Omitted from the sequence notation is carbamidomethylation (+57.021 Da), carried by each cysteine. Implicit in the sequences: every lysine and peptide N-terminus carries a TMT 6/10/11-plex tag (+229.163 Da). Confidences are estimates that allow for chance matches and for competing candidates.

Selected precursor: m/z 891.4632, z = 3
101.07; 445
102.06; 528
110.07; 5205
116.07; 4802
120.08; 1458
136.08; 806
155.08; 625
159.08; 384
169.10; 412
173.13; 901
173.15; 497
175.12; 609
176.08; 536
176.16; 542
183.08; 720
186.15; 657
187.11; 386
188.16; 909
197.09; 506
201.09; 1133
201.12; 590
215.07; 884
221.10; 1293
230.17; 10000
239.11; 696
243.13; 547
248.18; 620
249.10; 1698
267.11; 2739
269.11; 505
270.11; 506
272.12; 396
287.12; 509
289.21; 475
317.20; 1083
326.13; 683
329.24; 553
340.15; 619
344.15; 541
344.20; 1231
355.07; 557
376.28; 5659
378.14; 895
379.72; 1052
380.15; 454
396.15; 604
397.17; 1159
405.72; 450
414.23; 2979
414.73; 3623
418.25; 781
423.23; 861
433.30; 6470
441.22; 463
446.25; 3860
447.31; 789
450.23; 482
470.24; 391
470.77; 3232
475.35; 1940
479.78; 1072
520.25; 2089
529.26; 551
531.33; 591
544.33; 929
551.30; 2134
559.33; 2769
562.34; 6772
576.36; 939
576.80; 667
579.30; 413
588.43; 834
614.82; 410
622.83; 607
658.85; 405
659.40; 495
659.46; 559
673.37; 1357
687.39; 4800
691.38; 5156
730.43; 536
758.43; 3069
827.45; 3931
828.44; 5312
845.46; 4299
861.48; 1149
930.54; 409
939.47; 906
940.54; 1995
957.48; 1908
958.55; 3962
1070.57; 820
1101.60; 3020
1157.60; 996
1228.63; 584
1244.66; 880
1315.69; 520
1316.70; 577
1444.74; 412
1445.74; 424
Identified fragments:
| m/z | ion |
|---|---|
| 376.28 | y1 |
| 433.30 | y2 |
| 562.34 | y3 |
| 691.38 | y4 |
| 828.44 | y5 |
| 414.73 | y5(2+) |
| 957.48 | y6 |
| 1070.57 | y7 |
| 1157.60 | y8 |
| 579.30 | y8(2+) |
| 1228.63 | y9 |
| 614.82 | y9(2+) |
| 317.20 | b1 |
| 446.25 | b2 |
| 559.33 | b3 |
| 687.39 | b4 |
| 758.43 | b5 |
| 845.46 | b6 |
| 958.55 | b7 |
| 1101.60 | b8 |
| 1244.66 | b9 |
| 1315.69 | b10 |
| 1444.74 | b11 |
| 544.33 | y3-H2O |
| 673.37 | y4-H2O |
| 405.72 | y5-H2O(2+) |
| 939.47 | y6-H2O |
| 470.24 | y6-H2O(2+) |
| 827.45 | b6-H2O |
| 940.54 | b7-H2O |
| 289.21 | a1 |
| 418.25 | a2 |
| 531.33 | a3 |
| 659.40 | a4 |
| 730.43 | a5 |
| 159.08 | internal-AS |
| 173.13 | internal-SL-CO |
| 183.08 | internal-AE-H2O |
| 201.09 | internal-AE |
| 201.12 | internal-SL |
| 239.11 | internal-EH-CO |
| 243.13 | internal-EL |
| 249.10 | internal-EH-H2O |
| 267.11 | internal-EH |
| 269.11 | internal-E[+14.0157]E[+14.0157]-H2O |
| 272.12 | internal-AEA |
| 287.12 | internal-E[+14.0157]E[+14.0157] |
| 326.13 | internal-E[+14.0157]AE-H2O |
| 344.15 | internal-E[+14.0157]AE |
| 378.14 | internal-EHE-H2O |
| 396.15 | internal-EHE |
| 101.07 | Q immonium |
| 102.06 | E immonium |
| 110.07 | H immonium |
| 230.17 | tag ion |
| 1316.70 | b10 13C |
| 1445.74 | b11 13C |
Top hit: SELQASLE[+14.0157]E[+14.0157]AEASLEHEEGK (0.90)
Precursor error: +3.1 ppm | Matched intensity: 72% | Source protein: Myosin-4 (Myh4, Q5SX39) | Neutral mass: 2671.368 Da

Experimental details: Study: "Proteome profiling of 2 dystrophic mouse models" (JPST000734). Organism(s): Mus musculus. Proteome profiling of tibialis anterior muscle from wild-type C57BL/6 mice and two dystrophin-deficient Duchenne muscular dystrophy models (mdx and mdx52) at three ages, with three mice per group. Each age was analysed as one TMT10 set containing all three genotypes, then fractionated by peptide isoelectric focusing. Recorded for this sample: strain: C57BL/6 background; material: tibialis anterior muscle; health: mixed: healthy and Duchenne muscular dystrophy models; multiplexed genotypes: wild type, mdx, mdx52 (3 mice each); fraction: IEF fraction 37. Proteins were cut into peptides with trypsin. Instrument: Q Exactive, HCD.